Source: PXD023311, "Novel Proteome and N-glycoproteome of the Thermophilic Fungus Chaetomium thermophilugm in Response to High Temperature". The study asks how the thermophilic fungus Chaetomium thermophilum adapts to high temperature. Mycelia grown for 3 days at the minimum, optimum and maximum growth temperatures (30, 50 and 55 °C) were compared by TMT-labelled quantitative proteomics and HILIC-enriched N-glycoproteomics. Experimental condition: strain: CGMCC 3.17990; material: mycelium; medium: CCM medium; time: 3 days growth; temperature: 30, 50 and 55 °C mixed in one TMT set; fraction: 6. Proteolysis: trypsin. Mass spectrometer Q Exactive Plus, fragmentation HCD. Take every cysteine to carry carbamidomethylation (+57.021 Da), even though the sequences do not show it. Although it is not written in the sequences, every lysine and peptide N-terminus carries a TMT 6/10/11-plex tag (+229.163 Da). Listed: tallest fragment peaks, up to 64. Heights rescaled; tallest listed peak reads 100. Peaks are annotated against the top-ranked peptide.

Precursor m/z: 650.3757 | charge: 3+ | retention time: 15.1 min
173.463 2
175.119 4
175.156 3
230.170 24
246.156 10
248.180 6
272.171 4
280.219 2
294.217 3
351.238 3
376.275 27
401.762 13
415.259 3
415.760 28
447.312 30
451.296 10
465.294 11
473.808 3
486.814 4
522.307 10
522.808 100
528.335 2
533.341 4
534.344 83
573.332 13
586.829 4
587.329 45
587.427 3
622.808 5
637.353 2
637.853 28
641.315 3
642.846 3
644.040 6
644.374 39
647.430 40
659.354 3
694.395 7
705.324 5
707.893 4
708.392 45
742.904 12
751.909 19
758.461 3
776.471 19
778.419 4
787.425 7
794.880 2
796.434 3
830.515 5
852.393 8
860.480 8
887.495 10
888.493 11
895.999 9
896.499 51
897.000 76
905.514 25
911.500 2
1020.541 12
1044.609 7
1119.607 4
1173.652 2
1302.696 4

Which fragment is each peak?
376.275: y1
447.312: y2
534.344: y3
647.430: y4
776.471: y5
905.514: y6
1020.541: y7
1119.607: y8
587.427: b1
294.217: b1^2
351.238: b3^2
830.515: b4
415.760: b4^2
465.294: b5^2
1044.609: b6
522.808: b6^2
1173.652: b7
587.329: b7^2
1302.696: b8
708.392: b9^2
751.909: b10^2
787.425: b11^2
758.461: y5-18
887.495: y6-18
888.493: y6-17
642.846: b8-18^2
742.904: b10-18^2
778.419: b11-18^2
644.374: prec-18^3
230.170: intact tag

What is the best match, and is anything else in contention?
KGGEVDEELSAK
Confidence: firm, 99%

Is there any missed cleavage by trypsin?
1, C-terminal to K1.

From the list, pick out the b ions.
b1, b3, b4, b5, b6, b7, b8, b9, b10 and b11.

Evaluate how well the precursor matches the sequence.
Since the calculated m/z is 650.3768, the error works out to -1.7 ppm.